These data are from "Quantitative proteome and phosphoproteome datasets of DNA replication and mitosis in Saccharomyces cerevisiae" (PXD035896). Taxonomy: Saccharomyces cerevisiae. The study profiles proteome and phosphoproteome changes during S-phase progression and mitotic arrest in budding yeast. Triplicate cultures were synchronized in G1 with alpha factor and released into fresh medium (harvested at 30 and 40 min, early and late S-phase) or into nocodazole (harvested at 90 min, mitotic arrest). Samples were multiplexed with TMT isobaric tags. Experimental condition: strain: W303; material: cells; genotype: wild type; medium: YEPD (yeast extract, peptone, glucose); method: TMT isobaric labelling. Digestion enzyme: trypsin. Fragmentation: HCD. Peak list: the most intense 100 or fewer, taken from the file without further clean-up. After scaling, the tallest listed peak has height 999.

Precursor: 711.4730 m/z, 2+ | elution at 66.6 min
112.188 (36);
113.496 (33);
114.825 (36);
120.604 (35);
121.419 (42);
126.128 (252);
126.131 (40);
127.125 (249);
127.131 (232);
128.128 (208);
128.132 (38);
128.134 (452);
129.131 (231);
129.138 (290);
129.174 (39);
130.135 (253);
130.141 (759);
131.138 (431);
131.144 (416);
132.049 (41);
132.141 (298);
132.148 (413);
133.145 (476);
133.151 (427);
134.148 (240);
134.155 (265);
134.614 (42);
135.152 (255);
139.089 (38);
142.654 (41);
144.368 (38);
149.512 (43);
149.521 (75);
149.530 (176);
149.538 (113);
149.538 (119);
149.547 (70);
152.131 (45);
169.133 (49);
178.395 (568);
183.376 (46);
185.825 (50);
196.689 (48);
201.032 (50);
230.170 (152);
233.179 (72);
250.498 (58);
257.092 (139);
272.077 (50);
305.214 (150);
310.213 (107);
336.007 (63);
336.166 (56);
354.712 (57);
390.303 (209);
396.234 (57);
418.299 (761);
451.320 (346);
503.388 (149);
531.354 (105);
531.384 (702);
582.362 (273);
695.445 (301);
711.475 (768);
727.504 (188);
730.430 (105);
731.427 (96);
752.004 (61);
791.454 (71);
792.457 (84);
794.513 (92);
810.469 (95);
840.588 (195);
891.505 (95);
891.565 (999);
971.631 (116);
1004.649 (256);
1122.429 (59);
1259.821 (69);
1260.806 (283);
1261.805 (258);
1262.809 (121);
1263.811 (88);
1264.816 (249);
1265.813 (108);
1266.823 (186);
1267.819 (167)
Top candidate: (tmtpro)-LLPVLMK(tmtpro)
How sure: almost certain
Monoisotopic mass: 1420.9337 Da
Explained intensity: 71%
Bond coverage: 6 of 6
Protein: Phosphatidylglycerol phospholipase C (PGC1, Q08959)
Location: 206-212
Precursor neutral mass: 1420.931 Da
Matched peaks: 126.128 [reporter], 126.131 [reporter], 127.125 [reporter], 127.131 [reporter], 128.128 [reporter], 128.132 [reporter], 128.134 [reporter], 129.131 [reporter], 129.138 [reporter], 130.135 [reporter], 130.141 [reporter], 131.138 [reporter], 131.144 [reporter], 132.141 [reporter], 132.148 [reporter], 133.145 [reporter], 133.151 [reporter], 134.148 [reporter], 134.155 [reporter], 135.152 [reporter], 305.214 [whole tag], 310.213 [internal-LPV], 390.303 [a1], 418.299 [b1], 451.320 [y1], 503.388 [a2], 531.384 [b2], 582.362 [y2], 695.445 [y3], 711.475 [parent^2], 727.504 [b4], 794.513 [y4], 840.588 [b5], 891.565 [y5], 971.631 [b6], 1004.649 [y6]